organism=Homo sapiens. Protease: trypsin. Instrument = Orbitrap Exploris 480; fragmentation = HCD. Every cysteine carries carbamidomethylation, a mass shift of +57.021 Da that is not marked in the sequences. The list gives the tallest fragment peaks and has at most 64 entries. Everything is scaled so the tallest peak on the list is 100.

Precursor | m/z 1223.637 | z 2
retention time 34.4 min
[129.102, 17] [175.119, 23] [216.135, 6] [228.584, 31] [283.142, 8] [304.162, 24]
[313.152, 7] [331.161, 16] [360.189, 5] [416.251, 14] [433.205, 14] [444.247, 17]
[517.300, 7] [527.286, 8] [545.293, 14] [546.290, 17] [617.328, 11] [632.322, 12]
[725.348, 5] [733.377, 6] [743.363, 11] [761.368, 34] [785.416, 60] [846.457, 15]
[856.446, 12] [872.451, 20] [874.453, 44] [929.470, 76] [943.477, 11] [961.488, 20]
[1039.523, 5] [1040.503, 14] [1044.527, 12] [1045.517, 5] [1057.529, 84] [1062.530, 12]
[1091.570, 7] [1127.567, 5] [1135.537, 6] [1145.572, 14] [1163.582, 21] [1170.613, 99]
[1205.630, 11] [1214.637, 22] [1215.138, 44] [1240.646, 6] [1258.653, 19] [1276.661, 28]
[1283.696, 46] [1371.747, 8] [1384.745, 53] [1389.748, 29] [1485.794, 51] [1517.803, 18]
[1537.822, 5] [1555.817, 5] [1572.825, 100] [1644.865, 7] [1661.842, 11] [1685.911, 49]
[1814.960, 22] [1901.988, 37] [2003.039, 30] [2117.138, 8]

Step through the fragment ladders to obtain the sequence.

Since the precursor at m/z 1223.637 has charge 2+, its neutral mass is 2445.259 Da.

With water plus a proton (19.018) as the starting point, the y ladder from the C-terminus reads:
y1 175.119: +156.101 = R
y2 304.162: +129.043 = E
y3 433.205: +129.043 = E
y4 546.290: +113.085 = L/I
y5 617.328: +71.038 = A
y7 785.416: +168.088 = a gap that may be A + P (this step gives no order)
y8 872.451: +87.035 = S
y9 929.470: +57.019 = G
y10 1057.529: +128.059 = Q
y11 1170.613: +113.084 = L/I
y12 1283.696: +113.083 = L/I
y13 1384.745: +101.049 = T
y14 1485.794: +101.049 = T
y15 1572.825: +87.031 = S
y16 1685.911: +113.086 = L/I
y17 1814.960: +129.049 = E
y18 1901.988: +87.028 = S
y19 2003.039: +101.051 = T
Mass difference, last y ion to MH+: 443.23 = a gap (residues unknown)

In the b series, reading runs from the N-terminus and begins at a proton (1.007):
b2 216.135: +215.128 = a gap that may be K + S (this step gives no order)
b3 331.161: +115.026 = D
b4 444.247: +113.086 = L/I
b5 545.293: +101.046 = T
b6 632.322: +87.029 = S
b7 761.368: +129.046 = E
b8 874.453: +113.085 = L/I
b9 961.488: +87.035 = S
b10 1062.530: +101.042 = T
b11 1163.582: +101.052 = T
b12 1276.661: +113.079 = L/I
b13 1389.748: +113.087 = L/I
b14 1517.803: +128.055 = Q

From these steps alone: [215.128 Da]DLTSELSTTLLQGS[168.088 Da]ALEER. Mass does not tell L from I, so L stands for either.

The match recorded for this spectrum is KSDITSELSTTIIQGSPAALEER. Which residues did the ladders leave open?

215.128 = KS (calculated 215.127)
168.088 = PA (calculated 168.090)
The whole peptide comes to 2445.260 Da, against 2445.259 measured.

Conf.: 99%
Ions assigned: 175.119 y1, 304.162 y2, 433.205 y3, 546.290 y4, 617.328 y5, 785.416 y7, 872.451 y8, 929.470 y9, 1057.529 y10, 1170.613 y11, 1283.696 y12, 1384.745 y13, 1485.794 y14, 1572.825 y15, 1685.911 y16, 1814.960 y17, 1901.988 y18, 2003.039 y19, 216.135 b2, 331.161 b3, 444.247 b4, 545.293 b5, 632.322 b6, 761.368 b7, 874.453 b8, 961.488 b9, 1062.530 b10, 1163.582 b11, 1276.661 b12, 1389.748 b13, 1517.803 b14, 1039.523 y10-H2O, 1040.503 y10-NH3, 313.152 b3-H2O, 527.286 b5-H2O, 743.363 b7-H2O, 856.446 b8-H2O, 943.477 b9-H2O, 1044.527 b10-H2O, 1145.572 b11-H2O, 1258.653 b12-H2O, 1371.747 b13-H2O, 416.251 a4, 517.300 a5, 733.377 a7, 846.457 a8, 1214.637 parent-H2O^2+, 1215.138 parent-H2O^2+ M+1